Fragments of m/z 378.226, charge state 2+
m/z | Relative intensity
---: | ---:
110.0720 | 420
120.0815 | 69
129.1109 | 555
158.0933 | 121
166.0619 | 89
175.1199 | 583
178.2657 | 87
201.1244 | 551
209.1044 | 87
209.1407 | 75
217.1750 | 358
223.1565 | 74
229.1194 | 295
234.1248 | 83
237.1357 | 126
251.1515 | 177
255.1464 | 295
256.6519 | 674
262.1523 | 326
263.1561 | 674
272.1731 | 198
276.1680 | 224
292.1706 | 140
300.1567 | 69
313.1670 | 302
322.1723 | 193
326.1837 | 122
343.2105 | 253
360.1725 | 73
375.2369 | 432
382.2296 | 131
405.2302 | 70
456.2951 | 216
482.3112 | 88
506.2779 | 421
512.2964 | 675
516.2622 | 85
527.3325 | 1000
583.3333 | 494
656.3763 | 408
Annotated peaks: 175.12 [y(1) +R]; 272.17 [y(2) +P]; 343.21 [y(3) +A]; 456.30 [y(4) +I]; 527.33 [y(5) +A]; 656.38 [y(6) +E]; 229.12 [b(2) +VE]; 300.16 [b(3) +A]; 158.09 [y(1)-NH3]; 255.15 [y(2)-NH3]; 326.18 [y(3)-NH3]; 201.12 [a(2)]
Possible peptides:
1. VEAIAPR, 99%
Mods: none | Calculated mass: 754.4337 Da | Explained intensity: 36% | Backbone bonds with an ion: 6 of 6 | Source protein: Plasmid partitioning protein RepBf2 (repBf2, Q2JZ82) | Position in protein: 17-23 | Protein's organism: Rhizobium etli | Precursor neutral mass: 754.437 Da | Residues the ladder does not order: none

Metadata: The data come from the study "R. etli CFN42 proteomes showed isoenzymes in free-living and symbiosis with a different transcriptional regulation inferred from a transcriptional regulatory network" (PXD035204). Source species: Rhizobium etli CFN 42. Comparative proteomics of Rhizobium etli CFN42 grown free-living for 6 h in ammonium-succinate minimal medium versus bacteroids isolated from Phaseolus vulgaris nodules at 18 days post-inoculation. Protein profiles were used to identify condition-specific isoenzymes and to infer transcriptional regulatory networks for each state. The sample: strain: CFN42; material: bacteroids from root nodules; setting: symbiosis with Phaseolus vulgaris; time: 18 days post-inoculation. Proteolysis: trypsin. Setup: LTQ, HCD.